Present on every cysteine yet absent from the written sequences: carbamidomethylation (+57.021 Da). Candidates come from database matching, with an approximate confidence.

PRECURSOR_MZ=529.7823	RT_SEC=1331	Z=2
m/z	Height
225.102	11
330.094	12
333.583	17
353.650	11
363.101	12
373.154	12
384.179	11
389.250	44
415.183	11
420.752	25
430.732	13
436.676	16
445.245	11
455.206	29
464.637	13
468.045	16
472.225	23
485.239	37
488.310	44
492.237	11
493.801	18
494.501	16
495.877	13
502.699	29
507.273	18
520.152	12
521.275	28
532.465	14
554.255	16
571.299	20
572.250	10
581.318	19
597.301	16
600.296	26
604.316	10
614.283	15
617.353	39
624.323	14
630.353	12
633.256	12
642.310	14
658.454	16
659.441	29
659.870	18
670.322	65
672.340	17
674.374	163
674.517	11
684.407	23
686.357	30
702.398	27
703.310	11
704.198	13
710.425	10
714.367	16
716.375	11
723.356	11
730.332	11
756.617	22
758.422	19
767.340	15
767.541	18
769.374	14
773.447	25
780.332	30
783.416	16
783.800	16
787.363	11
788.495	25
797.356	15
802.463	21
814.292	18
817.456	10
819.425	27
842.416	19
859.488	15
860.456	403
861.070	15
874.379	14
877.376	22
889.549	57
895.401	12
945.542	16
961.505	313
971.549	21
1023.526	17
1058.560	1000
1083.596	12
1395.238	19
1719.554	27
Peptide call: PTWGEVIEK [99%]
Molecular formula: C49H75N11O15 | Precursor error: +5.3 ppm | Matched intensity: 59% | Bonds covered: 6 of 8 | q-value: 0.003 | From protein: NADH dehydrogenase (AM587_10008557, W2GI46) | Species: Phytophthora nicotianae | Observed mass: 1057.550 Da | Stretches of unproven order: I7-K9
Ion assignments: 488.310 -> y4, 617.353 -> y5, 674.374 -> y6, 860.456 -> y7, 430.732 -> y7++, 961.505 -> y8, 670.322 -> b6, 1058.560 -> prec, 373.154 -> WGE internal, 472.225 -> WGEV internal

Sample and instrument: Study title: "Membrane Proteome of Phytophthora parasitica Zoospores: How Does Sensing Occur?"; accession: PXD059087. Sample source (organism): Phytophthora nicotianae. The proteins had been digested by trypsin. Mass spectrometer used: timsTOF Pro.